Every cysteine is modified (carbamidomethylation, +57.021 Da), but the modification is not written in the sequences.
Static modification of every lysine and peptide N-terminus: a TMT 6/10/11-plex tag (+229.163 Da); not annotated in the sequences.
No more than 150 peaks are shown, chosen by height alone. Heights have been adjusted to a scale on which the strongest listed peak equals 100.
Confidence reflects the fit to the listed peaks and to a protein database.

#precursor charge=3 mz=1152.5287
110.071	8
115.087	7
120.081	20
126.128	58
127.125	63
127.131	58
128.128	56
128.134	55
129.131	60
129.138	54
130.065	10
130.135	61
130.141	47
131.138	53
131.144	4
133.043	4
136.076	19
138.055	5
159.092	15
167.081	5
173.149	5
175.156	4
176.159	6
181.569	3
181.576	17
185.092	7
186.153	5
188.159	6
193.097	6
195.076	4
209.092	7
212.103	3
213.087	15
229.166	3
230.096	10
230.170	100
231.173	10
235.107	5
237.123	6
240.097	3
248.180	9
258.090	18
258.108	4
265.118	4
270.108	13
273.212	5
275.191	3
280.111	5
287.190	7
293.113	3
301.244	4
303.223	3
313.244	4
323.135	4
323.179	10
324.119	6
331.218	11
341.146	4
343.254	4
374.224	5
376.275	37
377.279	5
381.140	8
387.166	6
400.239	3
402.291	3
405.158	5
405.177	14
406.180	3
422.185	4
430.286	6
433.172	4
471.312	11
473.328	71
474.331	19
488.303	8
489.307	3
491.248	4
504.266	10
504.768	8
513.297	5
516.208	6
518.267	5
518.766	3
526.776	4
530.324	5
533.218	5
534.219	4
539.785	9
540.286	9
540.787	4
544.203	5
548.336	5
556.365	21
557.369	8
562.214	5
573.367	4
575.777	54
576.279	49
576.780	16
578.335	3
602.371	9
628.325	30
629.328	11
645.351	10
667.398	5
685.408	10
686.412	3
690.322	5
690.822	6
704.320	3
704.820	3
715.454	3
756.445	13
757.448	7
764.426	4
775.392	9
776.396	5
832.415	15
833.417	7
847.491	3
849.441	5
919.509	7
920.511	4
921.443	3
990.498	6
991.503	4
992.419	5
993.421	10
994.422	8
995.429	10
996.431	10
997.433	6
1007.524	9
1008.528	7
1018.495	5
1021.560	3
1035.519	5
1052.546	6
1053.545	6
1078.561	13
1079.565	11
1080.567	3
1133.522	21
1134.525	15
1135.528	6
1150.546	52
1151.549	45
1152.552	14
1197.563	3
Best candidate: GSRDFGWDPCFQPDGYEQTYAEM[+15.9949]PK - highly likely, 90%
Modified residues: oxidation on M23
Elemental formula: C148[13C]8H221N35[15N]2O48S2
Theoretical neutral mass: 3454.5640 Da
Precursor error: +0.1 ppm
Matched intensity: 73%
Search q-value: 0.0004
Protein's organism: Mus musculus
Measured neutral mass: 3454.564 Da
Stretches of unproven order: F5-G6, P9-C10, F11-M23
Assignments: 120.081 immonium F, 126.128 reporter ion, 127.125 reporter ion, 127.131 reporter ion, 128.128 reporter ion, 128.134 reporter ion, 129.131 reporter ion, 129.138 reporter ion, 130.135 reporter ion, 130.141 reporter ion, 131.138 reporter ion, 131.144 reporter ion, 133.043 immonium C(cam), 136.076 immonium Y, 159.092 immonium W, 230.170 intact tag, 231.173 intact tag 13C, 270.108 internal PDG, 287.190 b1, 323.179 b4²⁺, 341.146 internal QPD, 374.224 b2, 376.275 y1, 377.279 y1 13C, 405.158 internal PCF, 433.172 internal PDGY, 473.328 y2, 474.331 y2 13C, 513.297 b3-NH3, 518.267 b7²⁺, 518.766 b7²⁺ 13C, 530.324 b3, 533.218 internal PCFQ, 556.365 y3-CH4SO, 557.369 y3-CH4SO 13C, 562.214 internal PDGYE, 575.777 b8²⁺, 576.279 b8²⁺ 13C, 576.780 b8²⁺ 13C2, 628.325 b4-NH3, 629.328 b4-NH3 13C, 645.351 b4, 685.408 y4-CH4SO, 686.412 y4-CH4SO 13C, 704.320 b10²⁺, 704.820 b10²⁺ 13C, 756.445 y5-CH4SO, 757.448 y5-CH4SO 13C, 775.392 b5-NH3, 776.396 b5-NH3 13C, 832.415 b6-NH3, 833.417 b6-NH3 13C, 849.441 b6, 919.509 y6-CH4SO, 920.511 y6-CH4SO 13C, 1007.524 a7, 1008.528 a7 13C, 1018.495 b7-NH3, 1035.519 b7, 1133.522 b8-NH3, 1134.525 b8-NH3 13C, 1135.528 b8-NH3 13C2, 1150.546 b8, 1151.549 b8 13C, 1152.552 b8 13C2

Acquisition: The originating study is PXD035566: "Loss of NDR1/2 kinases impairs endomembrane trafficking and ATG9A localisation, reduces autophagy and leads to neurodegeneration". The analysed material came from Mus musculus. Sample details: strain: C57BL/6J background; material: hippocampus; time: postnatal day 20; extract: total proteome (phospho-enrichment flow-through), high-pH reversed-phase fraction; tmt mix: 5 control and 5 Ndr1/2 double knockout hippocampi; fraction: high-pH fraction 4. Cleavage enzyme: trypsin. The instrument in this experiment was Orbitrap Eclipse; ions were fragmented by HCD.